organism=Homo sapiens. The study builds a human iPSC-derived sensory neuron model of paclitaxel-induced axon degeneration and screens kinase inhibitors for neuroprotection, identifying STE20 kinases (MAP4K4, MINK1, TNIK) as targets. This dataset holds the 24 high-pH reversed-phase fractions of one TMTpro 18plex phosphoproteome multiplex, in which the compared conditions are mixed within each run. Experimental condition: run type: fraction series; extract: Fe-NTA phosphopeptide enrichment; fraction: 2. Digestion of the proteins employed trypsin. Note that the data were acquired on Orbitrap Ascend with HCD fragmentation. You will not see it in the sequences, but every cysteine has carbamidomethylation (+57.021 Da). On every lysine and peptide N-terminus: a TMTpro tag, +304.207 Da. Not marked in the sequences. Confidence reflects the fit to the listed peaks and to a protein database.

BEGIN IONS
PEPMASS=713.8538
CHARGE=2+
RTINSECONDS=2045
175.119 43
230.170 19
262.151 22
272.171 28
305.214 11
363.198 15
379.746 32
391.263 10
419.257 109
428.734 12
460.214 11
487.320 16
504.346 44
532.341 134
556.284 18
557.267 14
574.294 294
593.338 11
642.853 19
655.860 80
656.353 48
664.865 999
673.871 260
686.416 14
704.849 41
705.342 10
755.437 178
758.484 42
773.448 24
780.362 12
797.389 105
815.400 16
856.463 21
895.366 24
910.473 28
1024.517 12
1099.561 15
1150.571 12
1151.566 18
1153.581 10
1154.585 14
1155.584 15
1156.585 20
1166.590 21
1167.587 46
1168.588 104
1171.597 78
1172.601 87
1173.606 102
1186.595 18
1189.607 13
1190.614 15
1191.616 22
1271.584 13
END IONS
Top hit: NLPGS(ph)PNTSR (confidence 99%)
Modifications: phosphorylation on S5
Error: -0.5 ppm
Explained intensity: 62%
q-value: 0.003
Species: Homo sapiens
Peptide ends: one end was not made by the enzyme
Stretches of unproven order: P3-G4, P6-N7
Explained peaks: precursor-H3PO4++ at 664.865; y5 at 574.294; b5-H3PO4 at 755.437; b2 at 532.341; b1 at 419.257; y8-H3PO4 at 797.389; a2 at 504.346; y1 at 175.119; precursor-H2O++ at 704.849; y9-H3PO4 at 910.473; y8 at 895.366; y2 at 262.151; y5-H2O at 556.284; y3 at 363.198; y5-NH3 at 557.267; b4 at 686.416; whole tag at 305.214; y4-NH3 at 460.214; a1 at 391.263; precursor-NH3++ at 705.342